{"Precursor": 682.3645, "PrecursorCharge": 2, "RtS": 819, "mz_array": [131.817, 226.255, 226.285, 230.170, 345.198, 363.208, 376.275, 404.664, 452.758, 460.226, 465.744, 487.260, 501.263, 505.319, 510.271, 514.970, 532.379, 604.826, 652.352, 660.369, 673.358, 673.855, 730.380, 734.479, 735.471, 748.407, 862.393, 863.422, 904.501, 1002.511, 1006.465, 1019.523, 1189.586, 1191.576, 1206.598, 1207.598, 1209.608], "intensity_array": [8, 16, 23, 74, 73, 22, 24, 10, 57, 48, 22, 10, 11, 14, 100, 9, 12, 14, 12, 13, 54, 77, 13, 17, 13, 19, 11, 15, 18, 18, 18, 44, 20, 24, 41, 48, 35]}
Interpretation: (+229.16)-DDRNEEK(+229.16) (prob. 99%)
Calculated mass: 1362.7145 Da
Precursor mass error: -0.0 ppm
Intensity explained: 60%
Bonds covered: 5 of 6
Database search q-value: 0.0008
From protein: Ezrin (EZR, P15311)
Protein positions: 510-516
Taxon: Homo sapiens
Neutral mass: 1362.714 Da
Peak labels: 510.271 y6²⁺, 673.855 prec-NH3²⁺, 230.170 tag ion, 345.198 b1, 452.758 y5²⁺, 673.358 prec-H2O²⁺, 460.226 b2, 1019.523 y6, 376.275 y1, 748.407 y4, 1002.511 y6-NH3, 904.501 y5, 505.319 y2, 501.263 y6-H2O²⁺

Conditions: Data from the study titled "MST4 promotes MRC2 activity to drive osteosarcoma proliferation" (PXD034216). The sample material stems from Homo sapiens. Recorded for this sample: strain: SaOS-2; material: osteosarcoma cells; tmt mix: MST4 overexpression and empty vector control, three replicates each. Proteolysis: trypsin. Measured on Orbitrap Fusion (HCD).